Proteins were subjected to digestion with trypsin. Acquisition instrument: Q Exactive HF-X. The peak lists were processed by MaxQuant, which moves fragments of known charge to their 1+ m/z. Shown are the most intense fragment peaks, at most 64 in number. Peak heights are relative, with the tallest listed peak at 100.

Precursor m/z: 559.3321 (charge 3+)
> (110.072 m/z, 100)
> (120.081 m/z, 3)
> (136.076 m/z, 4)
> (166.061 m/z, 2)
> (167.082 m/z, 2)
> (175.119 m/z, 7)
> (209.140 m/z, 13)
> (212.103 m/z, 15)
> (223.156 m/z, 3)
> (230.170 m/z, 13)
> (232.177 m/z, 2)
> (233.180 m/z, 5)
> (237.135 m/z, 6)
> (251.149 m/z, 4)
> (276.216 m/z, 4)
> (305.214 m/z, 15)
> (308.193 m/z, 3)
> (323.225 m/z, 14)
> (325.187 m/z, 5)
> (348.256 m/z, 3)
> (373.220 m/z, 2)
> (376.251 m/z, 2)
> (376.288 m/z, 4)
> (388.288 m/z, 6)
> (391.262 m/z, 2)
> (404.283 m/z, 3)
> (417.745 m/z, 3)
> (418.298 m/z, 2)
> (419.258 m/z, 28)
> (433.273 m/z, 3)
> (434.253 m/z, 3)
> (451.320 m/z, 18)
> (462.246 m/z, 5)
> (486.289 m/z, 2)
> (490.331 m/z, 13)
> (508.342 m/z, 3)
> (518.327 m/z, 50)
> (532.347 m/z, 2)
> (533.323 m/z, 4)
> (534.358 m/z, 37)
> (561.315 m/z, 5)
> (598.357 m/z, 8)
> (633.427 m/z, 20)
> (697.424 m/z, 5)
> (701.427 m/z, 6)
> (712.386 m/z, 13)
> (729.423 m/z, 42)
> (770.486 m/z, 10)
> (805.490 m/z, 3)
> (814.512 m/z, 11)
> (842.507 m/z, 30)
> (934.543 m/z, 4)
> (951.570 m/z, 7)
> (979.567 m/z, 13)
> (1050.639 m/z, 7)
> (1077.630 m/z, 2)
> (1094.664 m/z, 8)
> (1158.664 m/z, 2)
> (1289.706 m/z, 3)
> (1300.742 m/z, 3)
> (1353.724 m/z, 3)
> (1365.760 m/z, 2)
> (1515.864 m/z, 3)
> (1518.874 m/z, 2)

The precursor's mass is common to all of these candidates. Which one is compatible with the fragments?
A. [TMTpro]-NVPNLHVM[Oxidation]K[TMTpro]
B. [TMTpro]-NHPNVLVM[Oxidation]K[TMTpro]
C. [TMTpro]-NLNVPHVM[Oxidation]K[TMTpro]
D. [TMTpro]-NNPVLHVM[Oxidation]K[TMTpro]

A
A count of matched b and y ions gives 10 for A, 5 for B, 8 for C and 8 for D.

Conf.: 0.99
Explained peaks:
m/z 451.320: y1
m/z 598.357: y2
m/z 697.424: y3
m/z 417.745: y4++
m/z 1158.664: y7
m/z 419.258: b1
m/z 518.327: b2
m/z 729.423: b4
m/z 842.507: b5
m/z 979.567: b6
m/z 534.358: y2-CH4SO
m/z 633.427: y3-CH4SO
m/z 770.486: y4-CH4SO
m/z 1094.664: y7-CH4SO
m/z 391.262: a1
m/z 490.331: a2
m/z 701.427: a4
m/z 814.512: a5
m/z 951.570: a6
m/z 209.140: HV-CO internal
m/z 212.103: PN internal
m/z 223.156: LH-CO internal
m/z 237.135: HV internal
m/z 251.149: LH internal
m/z 325.187: PNL internal
m/z 462.246: PNLH internal
m/z 561.315: PNLHV internal
m/z 110.072: immonium H
m/z 305.214: intact tag